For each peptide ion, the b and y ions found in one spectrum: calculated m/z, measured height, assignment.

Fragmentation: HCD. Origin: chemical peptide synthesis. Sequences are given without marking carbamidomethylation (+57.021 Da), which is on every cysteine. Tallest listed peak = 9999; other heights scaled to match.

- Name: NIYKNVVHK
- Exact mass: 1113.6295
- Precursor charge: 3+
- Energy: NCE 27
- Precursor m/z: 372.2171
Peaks
444.2585(9999) "y7++"
596.3515(4299) "y5+"
500.8005(3100) "y8++"
284.1717(2900) "y2+"
383.2401(2800) "y3+"
147.1128(2400) "y1+"
362.7269(1999) "y6++"
724.4464(1300) "y6+"
482.3085(1200) "y4+"
228.1343(1100) "b2+"
241.6579(400) "y4++"
192.1237(300) "y3++"

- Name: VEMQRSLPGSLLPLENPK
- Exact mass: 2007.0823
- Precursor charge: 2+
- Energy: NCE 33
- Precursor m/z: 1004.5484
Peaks
244.1656(9999) "y2+"
1311.7090(7099) "b12+"
697.3879(5600) "y6+"
358.2085(3601) "y3+"
844.4346(2700) "b7+"
147.1128(2400) "y1+"
1764.9313(2400) "b16+"
1650.8883(2300) "b15+"
1198.6249(2199) "b11+"
1164.6624(1600) "y11+"
487.2511(1400) "y4+"
1085.5408(1100) "b10+"
644.3185(900) "b5+"
731.3505(900) "b6+"
810.4720(900) "y7+"
543.2740(800) "b10++"
890.4929(800) "y16++"
229.1183(700) "b2+"
1521.8457(700) "b14+"
599.8161(600) "b11++"
998.5088(500) "b9+"
656.3581(300) "b12++"
955.0142(300) "y17++"

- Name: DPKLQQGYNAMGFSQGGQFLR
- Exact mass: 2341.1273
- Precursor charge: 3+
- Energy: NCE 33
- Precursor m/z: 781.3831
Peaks
1096.5535(9999) "y10+"
677.3729(9901) "y6+"
892.4636(9501) "y8+"
805.4315(4499) "y7+"
1227.5939(2800) "y11+"
1039.5320(2600) "y9+"
175.1190(2400) "y1+"
620.3515(2199) "y5+"
558.2776(2099) "b10++"
435.2714(1600) "y3+"
767.4046(1400) "b7+"
1115.5480(1400) "b10+"
522.7591(1200) "b9++"
930.4680(1100) "b8+"
288.2030(900) "y2+"
582.3246(900) "b5+"
454.2660(800) "b4+"
341.1819(700) "b3+"
710.3832(700) "b6+"
1303.6100(600) "b12+"
1001.4836(500) "y18++"
213.0870(400) "b2+"
465.7376(300) "b8++"
563.3300(300) "y4+"
652.3086(300) "b12++"
1298.6310(300) "y12+"
1412.6740(300) "y13+"
1246.5885(200) "b11+"

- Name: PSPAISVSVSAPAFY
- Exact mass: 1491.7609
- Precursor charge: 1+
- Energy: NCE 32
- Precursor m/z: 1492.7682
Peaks
353.1819(9999) "b4+"
466.2660(7597) "b5+"
497.2395(4499) "y4+"
553.2980(4399) "b6+"
739.3985(2600) "b8+"
652.3665(2300) "b7+"
329.1496(1400) "y2+"
925.4989(1300) "b10+"
185.0921(1100) "b2+"
996.5360(1100) "b11+"
838.4669(800) "b9+"
568.2766(700) "y5+"
282.1448(600) "b3+"
1093.5887(200) "b12+"
1164.6259(200) "b13+"
1311.6943(200) "b14+"

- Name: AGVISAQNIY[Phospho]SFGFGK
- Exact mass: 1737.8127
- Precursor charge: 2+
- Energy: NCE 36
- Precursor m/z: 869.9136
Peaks
228.1343(9999) "b3+"
408.2242(5600) "y4+"
885.3542(5000) "y7+"
642.3246(4699) "y6+"
204.1343(3798) "y2+"
555.2925(3200) "y5+"
351.2027(2600) "y3+"
1112.4812(2199) "y9+"
998.4383(1899) "y8+"
1398.6090(1800) "y12+"
147.1128(800) "y1+"
1311.5769(800) "y11+"
341.2183(700) "b4+"
428.2504(400) "b5+"
129.0659(300) "b2+"
499.2875(300) "b6+"
627.3461(100) "b7+"

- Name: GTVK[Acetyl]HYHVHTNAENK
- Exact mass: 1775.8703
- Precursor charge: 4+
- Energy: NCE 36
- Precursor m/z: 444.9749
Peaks
261.1557(9999) "y2+"
131.0815(8500) "y2++"
676.3260(5200) "y6+"
159.0764(5097) "b2+"
147.1128(4899) "y1+"
461.2354(3999) "y4+"
575.2784(3701) "y5+"
813.3849(3501) "y7+"
507.2515(3000) "y12+++"
675.3209(2099) "y11++"
390.1983(1899) "y3+"
606.7914(1800) "y10++"
525.2598(1700) "y9++"
912.4534(1500) "y8+"
1049.5123(1500) "y9+"
450.5497(1100) "y11+++"
760.3737(1000) "y12++"
456.7303(700) "y8++"
433.2194(400) "b7++"
658.8284(400) "b11++"
865.4315(400) "b7+"
544.2622(300) "b14+++"
1212.5756(300) "y10+"

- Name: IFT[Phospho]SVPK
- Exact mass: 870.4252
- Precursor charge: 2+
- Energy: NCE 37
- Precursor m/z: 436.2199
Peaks
244.1656(9999) "y2+"
147.1128(900) "y1+"
261.1598(400) "b2+"
343.2340(400) "y3+"
430.2660(400) "y4+"

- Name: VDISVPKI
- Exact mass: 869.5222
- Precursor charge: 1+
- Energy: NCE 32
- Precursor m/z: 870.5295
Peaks
357.2496(9999) "y3+"
456.3181(9999) "y4+"
415.2187(7499) "b4+"
543.3501(3601) "y5+"
132.1019(3401) "y1+"
260.1969(3401) "y2+"
611.3399(3100) "b6+"
656.4341(2199) "y6+"
328.1867(1700) "b3+"
514.2871(1600) "b5+"
739.4349(1300) "b7+"
215.1026(1200) "b2+"

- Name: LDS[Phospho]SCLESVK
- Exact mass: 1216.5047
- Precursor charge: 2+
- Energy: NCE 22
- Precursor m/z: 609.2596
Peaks
989.4009(9999) "y8+"
229.1183(7699) "b2+"
333.2133(7001) "y3+"
1104.4279(6899) "y9+"
822.4026(4399) "y7+"
462.2558(4299) "y4+"
147.1128(3999) "y1+"
735.3705(3601) "y6+"
575.3399(3501) "y5+"
396.1166(3401) "b3+"
552.7176(1500) "y9++"
885.3060(1500) "b7+"
246.1812(1100) "y2+"
643.1793(1000) "b5+"

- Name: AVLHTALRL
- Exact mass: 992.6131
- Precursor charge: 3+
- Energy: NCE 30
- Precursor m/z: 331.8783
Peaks
573.3719(9999) "y5+"
355.7190(6098) "y6++"
472.3242(2700) "y4+"
710.4308(2099) "y6+"
412.2610(800) "y7++"
171.1128(700) "b2+"
401.2871(700) "y3+"
288.2030(500) "y2+"
132.1019(200) "y1+"
461.7953(200) "y8++"
823.5148(100) "y7+"

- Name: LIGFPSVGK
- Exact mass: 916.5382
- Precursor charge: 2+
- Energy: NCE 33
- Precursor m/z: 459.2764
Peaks
487.2875(9999) "y5+"
691.3774(8798) "y7+"
227.1754(1800) "b2+"
303.2027(1700) "y3+"
204.1343(1600) "y2+"
147.1128(1400) "y1+"
804.4614(1300) "y8+"
284.1969(900) "b3+"
390.2347(900) "y4+"
634.3559(900) "y6+"

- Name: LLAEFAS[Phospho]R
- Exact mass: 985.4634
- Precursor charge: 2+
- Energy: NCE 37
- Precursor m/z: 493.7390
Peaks
227.1754(9999) "b2+"
175.1190(2600) "y1+"
760.3026(1400) "y6+"
298.2125(1300) "b3+"
560.2228(500) "y4+"

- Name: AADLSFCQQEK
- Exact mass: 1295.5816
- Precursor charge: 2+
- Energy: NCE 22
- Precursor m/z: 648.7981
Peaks
926.4036(9999) "y7+"
258.1085(7201) "b3+"
839.3716(5600) "y6+"
692.3032(3701) "y5+"
371.1925(2700) "b4+"
458.2245(2199) "b5+"
577.7610(2199) "y9++"
143.0815(1600) "b2+"
1154.5146(1600) "y9+"
1039.4877(1400) "y8+"
520.2475(1100) "y8++"
532.2725(1100) "y4+"
147.1128(1000) "y1+"
276.1554(800) "y2+"
404.2140(800) "y3+"
463.7055(600) "y7++"
605.2930(600) "b6+"
613.2795(600) "y10++"
1150.4834(500) "b10+"
765.3236(300) "b7+"
893.3822(300) "b8+"
1021.4407(300) "b9+"
420.1895(100) "y6++"